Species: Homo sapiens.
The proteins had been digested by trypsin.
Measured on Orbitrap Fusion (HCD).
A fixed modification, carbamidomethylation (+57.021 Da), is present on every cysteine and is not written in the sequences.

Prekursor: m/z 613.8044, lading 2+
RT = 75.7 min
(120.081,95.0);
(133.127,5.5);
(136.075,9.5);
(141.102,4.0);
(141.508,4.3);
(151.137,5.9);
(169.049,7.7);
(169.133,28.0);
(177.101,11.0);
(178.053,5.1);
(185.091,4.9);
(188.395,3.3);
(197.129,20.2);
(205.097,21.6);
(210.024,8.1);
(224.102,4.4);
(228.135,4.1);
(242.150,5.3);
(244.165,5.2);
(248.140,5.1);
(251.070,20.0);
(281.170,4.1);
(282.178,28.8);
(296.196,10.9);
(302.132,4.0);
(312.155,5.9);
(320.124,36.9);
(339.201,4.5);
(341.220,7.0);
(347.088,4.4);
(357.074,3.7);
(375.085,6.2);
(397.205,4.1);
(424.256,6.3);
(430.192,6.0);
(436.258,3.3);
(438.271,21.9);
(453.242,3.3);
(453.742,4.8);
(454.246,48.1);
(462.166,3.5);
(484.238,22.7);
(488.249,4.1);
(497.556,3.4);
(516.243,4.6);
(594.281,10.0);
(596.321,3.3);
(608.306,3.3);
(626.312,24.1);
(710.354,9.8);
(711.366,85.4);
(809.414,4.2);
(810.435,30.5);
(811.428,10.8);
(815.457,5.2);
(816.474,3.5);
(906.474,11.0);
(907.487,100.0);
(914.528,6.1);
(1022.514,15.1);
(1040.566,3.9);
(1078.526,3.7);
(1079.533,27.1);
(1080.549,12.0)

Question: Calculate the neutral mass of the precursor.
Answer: 1225.594 Da. Working: subtract the proton mass 1.00728 from the m/z, then multiply by 2.

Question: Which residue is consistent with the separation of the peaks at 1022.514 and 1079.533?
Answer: Delta = 57.019; match: glycine (G) (residue mass 57.021).

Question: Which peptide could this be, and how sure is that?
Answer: FGDPVVQSDMK[Label:2H(4)]
Estimated confidence: 0.99

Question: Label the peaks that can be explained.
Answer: Imm-F at 120.081, y_1-H2O at 133.127, y_1 at 151.137, int PV-CO at 169.133, a_2 at 177.101, int PV at 197.129, b_2 at 205.097, int VQ at 228.135, y_2 at 282.178, int PVV at 296.196, int DPV at 312.155, b_3 at 320.124, y_3 at 397.205, int PVVQ at 424.256, int VQSD at 430.192, y_8 2+ at 454.246, int QSDM at 462.166, y_4 at 484.238, a_5 at 488.249, b_5 at 516.243, y_5-H2O at 594.281, int PVVQSD at 626.312, y_6 at 711.366, y_7 at 810.435, y_8 at 907.487, y_9 at 1022.514, y_10 at 1079.533